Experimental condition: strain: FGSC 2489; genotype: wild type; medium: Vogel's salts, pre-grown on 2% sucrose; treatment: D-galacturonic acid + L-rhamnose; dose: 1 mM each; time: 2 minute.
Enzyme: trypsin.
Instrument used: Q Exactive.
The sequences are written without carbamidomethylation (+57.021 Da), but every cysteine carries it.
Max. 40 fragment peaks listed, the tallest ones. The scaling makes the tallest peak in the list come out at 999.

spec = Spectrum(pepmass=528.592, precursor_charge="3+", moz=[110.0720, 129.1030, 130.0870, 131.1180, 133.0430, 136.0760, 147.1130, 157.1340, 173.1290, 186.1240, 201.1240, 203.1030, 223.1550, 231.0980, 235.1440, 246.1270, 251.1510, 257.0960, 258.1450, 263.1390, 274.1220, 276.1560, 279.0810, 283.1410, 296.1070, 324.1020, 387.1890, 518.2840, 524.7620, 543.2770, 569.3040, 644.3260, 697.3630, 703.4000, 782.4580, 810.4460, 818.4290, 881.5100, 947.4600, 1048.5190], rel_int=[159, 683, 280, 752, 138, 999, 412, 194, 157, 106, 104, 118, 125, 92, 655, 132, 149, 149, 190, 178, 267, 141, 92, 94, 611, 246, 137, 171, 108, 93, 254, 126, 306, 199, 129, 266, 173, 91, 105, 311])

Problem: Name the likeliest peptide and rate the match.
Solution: LCYVTEDGKIEEK - secure, 99%

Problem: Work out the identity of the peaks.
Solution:
129.1030 y(1)-H2O
130.0870 y(1)-NH3
133.0430 immonium C(cam)
136.0760 immonium Y
147.1130 y(1)
203.1030 y(3)²⁺
246.1270 a(2)
258.1450 y(2)-H2O
274.1220 b(2)
276.1560 y(2)
387.1890 y(3)-H2O
518.2840 y(4)
524.7620 y(9)²⁺
703.4000 y(6)
818.4290 y(7)
1048.5190 y(9)

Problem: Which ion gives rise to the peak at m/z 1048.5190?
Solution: mz=1048.5190; ion=y(9); description=the last 9 residues (TEDGKIEEK), charge 1+

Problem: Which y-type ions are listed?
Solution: y1, y2, y3, y4, y6, y7 and y9.